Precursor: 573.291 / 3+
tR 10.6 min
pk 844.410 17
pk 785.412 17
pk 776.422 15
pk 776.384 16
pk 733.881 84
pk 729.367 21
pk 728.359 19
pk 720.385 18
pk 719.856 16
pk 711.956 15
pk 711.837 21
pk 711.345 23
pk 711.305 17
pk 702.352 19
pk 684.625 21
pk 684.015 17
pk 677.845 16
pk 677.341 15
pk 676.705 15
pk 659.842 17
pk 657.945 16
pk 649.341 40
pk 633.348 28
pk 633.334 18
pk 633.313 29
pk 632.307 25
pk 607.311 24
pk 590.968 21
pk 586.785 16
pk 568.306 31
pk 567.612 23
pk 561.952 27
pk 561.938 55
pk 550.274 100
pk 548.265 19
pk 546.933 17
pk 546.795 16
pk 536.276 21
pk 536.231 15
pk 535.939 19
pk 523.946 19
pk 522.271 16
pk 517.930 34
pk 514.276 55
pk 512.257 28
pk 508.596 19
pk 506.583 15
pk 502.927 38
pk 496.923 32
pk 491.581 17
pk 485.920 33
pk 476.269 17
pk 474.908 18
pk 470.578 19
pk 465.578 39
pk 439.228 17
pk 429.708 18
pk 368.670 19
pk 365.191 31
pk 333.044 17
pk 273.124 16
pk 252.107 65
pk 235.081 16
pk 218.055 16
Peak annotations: {"y5": 633.334, "y12(2+)": 677.341, "y13(2+) +L": 733.881, "b2 +NH": 252.107, "b3 +L": 365.191, "b5 +AN": 550.274, "b6 +V": 649.341, "b7 +A": 720.385, "b11(2+)": 607.311, "b13(2+) +QN": 728.359, "y11-NH3(2+)": 633.313, "b2-NH3": 235.081, "b6-NH3": 632.307, "b13-NH3(2+)": 719.856, "b14-NH3(2+)": 776.384, "p-NH3(3+)": 567.612, "y12(2+)+i": 677.845}
Call: NHLANVANNHKQNLM (99%)
PTMs: none
Formula: C71H116N26O22S
Calculated mass: 1716.8478 Da
Intensity explained: 35%
Organism: Mus musculus
Order not shown by the fragments: N1-H2, A4-N5, N8-H10, Q12-N13, L14-M15

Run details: The material is from Mus musculus. Recorded for this sample: material: cerebellum; extract: endogenous peptide extract. Sample preparation did not include digestion with a protease. Tandem mass spectra were obtained on timsTOF HT.